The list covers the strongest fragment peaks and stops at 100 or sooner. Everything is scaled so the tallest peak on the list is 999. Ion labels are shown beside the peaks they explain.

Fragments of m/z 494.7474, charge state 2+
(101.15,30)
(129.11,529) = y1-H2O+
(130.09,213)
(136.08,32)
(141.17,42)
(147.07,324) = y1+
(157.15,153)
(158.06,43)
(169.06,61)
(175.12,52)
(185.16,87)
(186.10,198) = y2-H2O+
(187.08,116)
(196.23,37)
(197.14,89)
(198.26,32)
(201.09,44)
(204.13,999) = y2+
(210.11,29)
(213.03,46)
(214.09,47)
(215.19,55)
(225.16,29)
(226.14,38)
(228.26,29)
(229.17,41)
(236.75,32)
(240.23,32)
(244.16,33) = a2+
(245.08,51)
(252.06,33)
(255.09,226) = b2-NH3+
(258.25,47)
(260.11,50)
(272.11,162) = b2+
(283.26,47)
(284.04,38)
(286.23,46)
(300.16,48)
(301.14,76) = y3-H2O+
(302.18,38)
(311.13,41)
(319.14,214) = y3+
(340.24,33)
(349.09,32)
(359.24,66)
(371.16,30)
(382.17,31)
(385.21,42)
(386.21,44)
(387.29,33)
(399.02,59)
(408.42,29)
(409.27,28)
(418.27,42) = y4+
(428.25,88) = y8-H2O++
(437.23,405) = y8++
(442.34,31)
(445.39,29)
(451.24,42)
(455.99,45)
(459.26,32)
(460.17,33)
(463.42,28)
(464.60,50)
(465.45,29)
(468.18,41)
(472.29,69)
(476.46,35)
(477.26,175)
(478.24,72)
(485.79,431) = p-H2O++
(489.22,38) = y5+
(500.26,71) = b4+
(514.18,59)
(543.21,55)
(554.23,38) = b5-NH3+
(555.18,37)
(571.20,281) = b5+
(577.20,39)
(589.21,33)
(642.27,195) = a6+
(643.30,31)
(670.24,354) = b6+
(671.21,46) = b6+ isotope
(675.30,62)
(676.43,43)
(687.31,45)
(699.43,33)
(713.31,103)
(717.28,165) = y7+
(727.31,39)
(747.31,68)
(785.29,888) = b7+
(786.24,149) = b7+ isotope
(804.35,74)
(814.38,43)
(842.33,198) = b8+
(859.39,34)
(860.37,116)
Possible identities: {"DRPMAVDGK": "99%"}
PTMs: none
Share of listed intensity explained: 61%
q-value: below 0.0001
Neutral mass: 987.480 Da
Residues whose order the peaks leave open: P3-M4

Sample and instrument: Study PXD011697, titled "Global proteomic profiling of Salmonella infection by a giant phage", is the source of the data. The specimen is from Salmonella phage SPN3US. Sample conditions: material: cells; medium: M9CA medium with glucose. Proteins were subjected to digestion with trypsin. Instrument used: Orbitrap Fusion Lumos. Fragment m/z values are accurate only to about 0.5.